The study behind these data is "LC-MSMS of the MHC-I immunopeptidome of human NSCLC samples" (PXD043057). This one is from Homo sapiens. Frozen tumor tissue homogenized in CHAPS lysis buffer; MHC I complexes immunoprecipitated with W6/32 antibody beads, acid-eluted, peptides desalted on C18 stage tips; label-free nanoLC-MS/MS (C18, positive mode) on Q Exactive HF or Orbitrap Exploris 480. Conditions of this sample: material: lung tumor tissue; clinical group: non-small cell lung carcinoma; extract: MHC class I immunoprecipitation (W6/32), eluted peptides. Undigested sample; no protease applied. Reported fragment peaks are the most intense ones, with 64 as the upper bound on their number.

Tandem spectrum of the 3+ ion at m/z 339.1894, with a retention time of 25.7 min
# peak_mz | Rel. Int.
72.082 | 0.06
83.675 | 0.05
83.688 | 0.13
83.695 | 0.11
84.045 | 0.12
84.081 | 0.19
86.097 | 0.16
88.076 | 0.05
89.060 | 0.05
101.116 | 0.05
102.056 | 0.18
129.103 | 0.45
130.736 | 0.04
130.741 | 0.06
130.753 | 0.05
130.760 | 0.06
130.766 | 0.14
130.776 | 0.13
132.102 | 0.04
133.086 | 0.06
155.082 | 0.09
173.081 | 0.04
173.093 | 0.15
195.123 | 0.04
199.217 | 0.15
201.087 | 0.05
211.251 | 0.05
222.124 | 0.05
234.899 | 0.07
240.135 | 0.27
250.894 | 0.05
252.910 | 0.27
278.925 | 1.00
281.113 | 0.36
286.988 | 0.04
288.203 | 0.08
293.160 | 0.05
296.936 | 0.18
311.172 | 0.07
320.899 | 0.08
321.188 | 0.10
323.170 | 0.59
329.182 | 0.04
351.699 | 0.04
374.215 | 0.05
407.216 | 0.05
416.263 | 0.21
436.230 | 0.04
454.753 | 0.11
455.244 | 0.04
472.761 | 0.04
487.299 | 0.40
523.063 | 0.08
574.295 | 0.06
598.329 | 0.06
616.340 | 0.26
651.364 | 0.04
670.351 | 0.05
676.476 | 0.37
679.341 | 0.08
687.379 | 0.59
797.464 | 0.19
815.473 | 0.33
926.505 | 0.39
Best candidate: AEKAEAQRL (high)
Molecular formula: C42H74N14O15
Error: +0.6 ppm
Matched intensity: 38%
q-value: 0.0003
Protein: Guanylate-binding protein 5 (GBP5, Q96PP8)
Position in protein: 496-504
Measured neutral mass: 1014.546 Da
Stretches of unproven order: none
Peaks accounted for:
  132.102 y1 +L
  288.203 y2 +R
  416.263 y3 +Q
  487.299 y4 +A
  616.340 y5 +E
  687.379 y6 +A
  815.473 y7 +K
  472.761 y8 2+ +E
  201.087 b2 +AE
  329.182 b3 +K
  598.329 y5-H2O
  670.351 y6-NH3
  797.464 y7-H2O
  926.505 y8-H2O
  311.172 b3-H2O
  173.093 a2
  84.045 immonium E-H2O
  84.081 immonium K-NH3
  86.097 immonium L/I
  102.056 immonium E